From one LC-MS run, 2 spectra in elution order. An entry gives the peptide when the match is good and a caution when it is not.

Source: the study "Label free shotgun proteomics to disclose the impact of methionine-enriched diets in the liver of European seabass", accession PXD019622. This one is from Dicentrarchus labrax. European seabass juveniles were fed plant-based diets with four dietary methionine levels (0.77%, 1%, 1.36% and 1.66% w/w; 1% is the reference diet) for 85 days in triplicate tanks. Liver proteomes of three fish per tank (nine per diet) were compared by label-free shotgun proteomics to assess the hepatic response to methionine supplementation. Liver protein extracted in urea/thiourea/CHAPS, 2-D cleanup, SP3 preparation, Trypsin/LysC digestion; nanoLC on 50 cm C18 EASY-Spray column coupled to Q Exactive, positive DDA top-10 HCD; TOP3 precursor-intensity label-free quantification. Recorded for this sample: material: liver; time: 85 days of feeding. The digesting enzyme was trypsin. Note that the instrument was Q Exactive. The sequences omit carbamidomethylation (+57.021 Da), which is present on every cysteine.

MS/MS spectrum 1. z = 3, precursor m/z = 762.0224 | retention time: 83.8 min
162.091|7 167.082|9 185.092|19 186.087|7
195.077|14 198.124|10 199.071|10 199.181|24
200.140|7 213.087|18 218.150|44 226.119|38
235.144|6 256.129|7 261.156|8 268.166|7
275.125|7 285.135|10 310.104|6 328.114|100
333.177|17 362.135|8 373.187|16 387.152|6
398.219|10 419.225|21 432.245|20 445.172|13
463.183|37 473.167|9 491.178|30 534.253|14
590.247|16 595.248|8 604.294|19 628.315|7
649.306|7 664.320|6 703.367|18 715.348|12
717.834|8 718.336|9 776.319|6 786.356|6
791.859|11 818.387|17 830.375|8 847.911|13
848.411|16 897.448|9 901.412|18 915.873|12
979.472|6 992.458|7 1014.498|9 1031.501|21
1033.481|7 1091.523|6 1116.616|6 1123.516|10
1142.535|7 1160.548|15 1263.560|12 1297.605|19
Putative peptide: unassigned

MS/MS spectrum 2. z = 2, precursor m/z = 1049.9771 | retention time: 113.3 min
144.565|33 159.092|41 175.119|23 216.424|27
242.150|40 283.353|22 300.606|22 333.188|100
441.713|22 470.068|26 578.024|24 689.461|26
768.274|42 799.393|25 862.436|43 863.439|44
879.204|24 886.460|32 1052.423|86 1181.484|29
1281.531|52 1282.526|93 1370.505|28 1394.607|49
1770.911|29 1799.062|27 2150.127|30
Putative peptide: unknown